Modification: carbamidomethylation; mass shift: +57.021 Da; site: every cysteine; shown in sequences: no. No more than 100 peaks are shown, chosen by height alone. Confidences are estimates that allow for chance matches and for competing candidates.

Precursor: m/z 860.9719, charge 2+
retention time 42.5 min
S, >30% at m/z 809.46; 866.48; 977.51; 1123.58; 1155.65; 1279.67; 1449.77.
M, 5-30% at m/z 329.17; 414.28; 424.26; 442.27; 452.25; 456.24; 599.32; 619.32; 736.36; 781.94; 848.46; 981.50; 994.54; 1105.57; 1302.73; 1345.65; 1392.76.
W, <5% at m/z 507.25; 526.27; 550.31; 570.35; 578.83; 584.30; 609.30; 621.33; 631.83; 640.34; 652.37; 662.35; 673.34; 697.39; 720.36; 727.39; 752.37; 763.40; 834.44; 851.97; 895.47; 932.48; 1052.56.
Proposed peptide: SALGLK[Formyl]EQGPLFGFTK
Probability correct: 90%
Other contenders: none close
Mods: formylation on K6
Elemental formula: C80H125N19O23
Share of listed intensity explained: 73%
Cleavages seen: 10 of 15
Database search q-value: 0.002
Observed mass: 1719.929 Da
Order taken from the database: S1-A2, P10-L11, G13-K16
Peak assignments: 1279.67: y11, 1123.58: y10, 1449.77: y13, 866.48: y8, 977.51: y9-NH3, 809.46: y7, 994.54: y9, 452.25: y4, 599.32: y5, 1392.76: y12, 442.27: b5, 781.94: y14++, 424.26: b5-H2O, 456.24: int GLK[Formyl]E, 851.97: prec-H2O++, 640.34: y11++, 631.83: y11-NH3++

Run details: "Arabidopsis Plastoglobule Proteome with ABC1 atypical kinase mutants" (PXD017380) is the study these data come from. The sample comes from Arabidopsis thaliana. Conditions of this sample: strain: Col-0; time: 2.5 weeks growth; medium: soil, 16 hour photoperiod. The peptides result from digestion with trypsin. The instrument in this experiment was Q Exactive.